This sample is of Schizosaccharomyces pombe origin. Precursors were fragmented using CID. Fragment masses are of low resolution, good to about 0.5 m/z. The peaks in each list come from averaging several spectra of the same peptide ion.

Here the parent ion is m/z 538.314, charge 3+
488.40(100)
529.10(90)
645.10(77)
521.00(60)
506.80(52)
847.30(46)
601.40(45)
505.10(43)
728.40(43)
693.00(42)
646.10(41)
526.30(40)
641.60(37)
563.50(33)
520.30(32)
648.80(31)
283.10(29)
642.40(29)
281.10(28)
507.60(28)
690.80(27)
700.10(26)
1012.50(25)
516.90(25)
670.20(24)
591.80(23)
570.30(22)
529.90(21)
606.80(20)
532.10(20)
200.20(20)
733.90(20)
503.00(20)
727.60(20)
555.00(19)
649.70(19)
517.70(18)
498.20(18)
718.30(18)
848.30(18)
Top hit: ITAISLENGLLGGVQK, fairly confident
Chemical formula: C71H125N19O23
Monoisotopic mass: 1611.9196 Da
Backbone bonds with an ion: 8 of 15
Order not shown by the fragments: I1-T2, A3-I4, S5-E7, N8-L10, G13-V14
Fragment annotation:
488.40  y5
506.80  b10++
601.40  y6
728.40  b7
563.50  b11++
700.10  y14++
1012.50  b10
670.20  b14++
591.80  b12++
200.20  b4++
733.90  b15++